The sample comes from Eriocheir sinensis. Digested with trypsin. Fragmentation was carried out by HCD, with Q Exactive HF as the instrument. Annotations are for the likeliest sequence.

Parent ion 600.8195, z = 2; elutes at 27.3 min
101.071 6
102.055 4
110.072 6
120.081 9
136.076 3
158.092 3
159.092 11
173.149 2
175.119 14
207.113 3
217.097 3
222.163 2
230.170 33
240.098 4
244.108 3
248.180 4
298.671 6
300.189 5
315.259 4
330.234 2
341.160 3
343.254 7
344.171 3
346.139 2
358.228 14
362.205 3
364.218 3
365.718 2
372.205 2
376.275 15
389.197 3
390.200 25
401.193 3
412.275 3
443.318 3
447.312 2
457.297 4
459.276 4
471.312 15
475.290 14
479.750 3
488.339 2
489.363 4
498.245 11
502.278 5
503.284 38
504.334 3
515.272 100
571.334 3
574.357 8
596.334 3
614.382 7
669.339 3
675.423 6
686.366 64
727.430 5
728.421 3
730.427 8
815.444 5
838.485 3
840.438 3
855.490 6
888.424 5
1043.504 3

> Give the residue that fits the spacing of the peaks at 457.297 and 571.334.
The gap is 114.037, which matches asparagine (N), residue mass 114.043.

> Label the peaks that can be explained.
158.092 (y1-NH3), 159.092 (Imm-W), 175.119 (y1), 230.170 (cleaved tag), 244.108 (GW internal), 315.259 (a1), 341.160 (PGW internal), 343.254 (b1), 344.171 (y2-NH3), 401.193 (y3-NH3), 457.297 (b2), 498.245 (y4-NH3), 515.272 (y4), 571.334 (b3), 669.339 (b4-NH3), 686.366 (b4), 840.438 (b6)

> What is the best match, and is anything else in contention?
(+229.16)-LNNDPGWR
Certainty: 95%

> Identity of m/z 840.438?
m/z 840.438 is identified as b6, representing the first 6 residues (LNNDPG), charge 1+.

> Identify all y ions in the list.
y1 and y4.

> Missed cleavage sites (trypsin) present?
No missed cleavages.